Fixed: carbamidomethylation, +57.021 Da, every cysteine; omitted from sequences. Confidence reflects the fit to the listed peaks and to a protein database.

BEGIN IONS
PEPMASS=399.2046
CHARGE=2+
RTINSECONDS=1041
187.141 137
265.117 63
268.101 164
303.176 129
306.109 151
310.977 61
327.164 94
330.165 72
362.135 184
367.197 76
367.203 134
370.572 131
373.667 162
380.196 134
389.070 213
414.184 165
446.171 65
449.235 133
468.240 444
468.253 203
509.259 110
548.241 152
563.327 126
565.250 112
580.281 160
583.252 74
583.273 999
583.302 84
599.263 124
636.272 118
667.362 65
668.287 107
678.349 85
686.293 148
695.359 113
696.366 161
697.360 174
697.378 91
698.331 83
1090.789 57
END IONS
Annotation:
y3: 367.197
y4: 468.240
y5: 583.273
b3: 330.165
y6-H2O: 678.349
a2: 187.141
Peptide: TIDTYGK (prob. 95%)
PTMs: none; Theoretical neutral mass: 796.3967 Da; Matched intensity: 30%; Protein match: L-rhamnose 1-dehydrogenase (NADP(+)) (NEF87_001312, A0ABY6HQ62); Residues whose order the peaks leave open: T1-I2, Y5-K7

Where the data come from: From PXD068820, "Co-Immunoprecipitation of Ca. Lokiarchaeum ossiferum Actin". This one is from Candidatus Lokiarchaeum ossiferum. The sample: material: formaldehyde-crosslinked cell lysate; treatment: anti-Lokiactin antibody pull-down; extract: immunoprecipitation, on-bead digest. The protein sample was treated with trypsin for digestion. Run on timsTOF HT.